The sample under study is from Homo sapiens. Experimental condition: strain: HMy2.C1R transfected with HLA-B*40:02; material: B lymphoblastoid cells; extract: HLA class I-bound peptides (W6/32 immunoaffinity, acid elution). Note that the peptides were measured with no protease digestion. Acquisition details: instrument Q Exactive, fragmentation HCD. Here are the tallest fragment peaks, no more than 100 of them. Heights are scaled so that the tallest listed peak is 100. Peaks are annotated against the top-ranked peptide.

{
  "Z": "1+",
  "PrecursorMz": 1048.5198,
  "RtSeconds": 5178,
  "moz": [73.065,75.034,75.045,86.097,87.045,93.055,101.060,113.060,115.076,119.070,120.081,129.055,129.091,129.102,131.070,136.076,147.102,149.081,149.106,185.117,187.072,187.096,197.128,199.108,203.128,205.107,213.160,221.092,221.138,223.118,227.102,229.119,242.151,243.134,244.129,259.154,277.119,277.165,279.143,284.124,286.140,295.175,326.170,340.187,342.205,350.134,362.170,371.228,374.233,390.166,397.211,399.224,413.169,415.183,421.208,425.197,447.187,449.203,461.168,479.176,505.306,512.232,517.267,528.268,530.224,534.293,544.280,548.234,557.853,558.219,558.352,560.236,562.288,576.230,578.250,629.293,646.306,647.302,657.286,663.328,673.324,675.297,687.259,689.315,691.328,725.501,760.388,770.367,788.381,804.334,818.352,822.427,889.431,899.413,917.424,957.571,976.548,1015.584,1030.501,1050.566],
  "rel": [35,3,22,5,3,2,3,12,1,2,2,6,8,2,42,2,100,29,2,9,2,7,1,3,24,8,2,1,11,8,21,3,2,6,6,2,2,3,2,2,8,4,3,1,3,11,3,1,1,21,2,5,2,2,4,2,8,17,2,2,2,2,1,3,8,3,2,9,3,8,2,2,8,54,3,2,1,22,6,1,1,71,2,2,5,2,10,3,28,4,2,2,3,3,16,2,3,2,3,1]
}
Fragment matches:
y7	822.427
b2 +PE	227.102
b3 +G	284.124
b4 +E	413.169
b5 +Y	576.230
b6 +V	675.297
b7 +E	804.334
b8 +L	917.424
b5-H2O	558.219
b6-H2O	657.286
b8-H2O	899.413
a2	199.108
a5	548.234
a6	647.302
a8	889.431
parent-H2O	1030.501
internal VEL	342.205
internal GEY	350.134
internal GEYV	449.203
internal EGEY	479.176
imm L/I	86.097
imm Y	136.076
Candidate: PEGEYVELL
Confidence in the match: secure, 99%
Modifications: none; Theoretical neutral mass: 1047.5124 Da; Bonds covered: 7 of 8; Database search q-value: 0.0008; Protein match: Rho guanine nucleotide exchange factor 40 (ARHGEF40, Q8TER5); Precursor neutral mass: 1047.513 Da; Order taken from the database: P1-E2